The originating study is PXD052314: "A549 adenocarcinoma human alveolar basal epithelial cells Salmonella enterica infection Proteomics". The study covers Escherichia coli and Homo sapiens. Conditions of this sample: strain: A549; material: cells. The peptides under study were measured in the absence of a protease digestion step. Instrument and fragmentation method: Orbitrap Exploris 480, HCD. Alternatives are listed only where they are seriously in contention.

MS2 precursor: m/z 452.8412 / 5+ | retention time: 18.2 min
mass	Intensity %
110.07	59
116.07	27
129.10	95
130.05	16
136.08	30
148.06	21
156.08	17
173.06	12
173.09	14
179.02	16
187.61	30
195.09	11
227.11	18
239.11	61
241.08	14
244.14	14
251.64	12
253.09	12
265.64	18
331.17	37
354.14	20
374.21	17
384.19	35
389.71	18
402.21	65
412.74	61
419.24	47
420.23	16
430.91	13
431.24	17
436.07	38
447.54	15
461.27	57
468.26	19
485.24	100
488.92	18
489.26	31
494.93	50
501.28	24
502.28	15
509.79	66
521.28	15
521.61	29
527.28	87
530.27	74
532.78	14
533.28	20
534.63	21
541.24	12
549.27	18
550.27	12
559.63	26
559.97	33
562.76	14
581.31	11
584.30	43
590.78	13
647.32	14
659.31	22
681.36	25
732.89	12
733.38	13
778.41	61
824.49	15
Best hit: SRSAQEPARKKQDPPVTHDL, 0.99
Calculated mass: 2259.1720 Da
Measured neutral mass: 2259.170 Da
Order not shown by the fragments: S1-R2, A8-D13, H18-L20
Annotated peaks:
m/z 110.07: immonium H
m/z 227.11: b2-NH3
m/z 239.11: int. TH
m/z 244.14: b2
m/z 253.09: int. HD
m/z 265.64: b5²⁺
m/z 331.17: b3
m/z 354.14: int. THD
m/z 374.21: a4
m/z 384.19: y3
m/z 389.71: y7²⁺
m/z 402.21: b4
m/z 485.24: y4
m/z 494.93: b13³⁺
m/z 502.28: y13³⁺
m/z 527.28: b14³⁺
m/z 530.27: b5
m/z 534.63: y14³⁺
m/z 559.63: b15³⁺
m/z 559.97: b15³⁺ 13C
m/z 584.30: y5
m/z 659.31: b6
m/z 681.36: y6
m/z 732.89: b13-H2O²⁺
m/z 733.38: b13-NH3²⁺
m/z 778.41: y7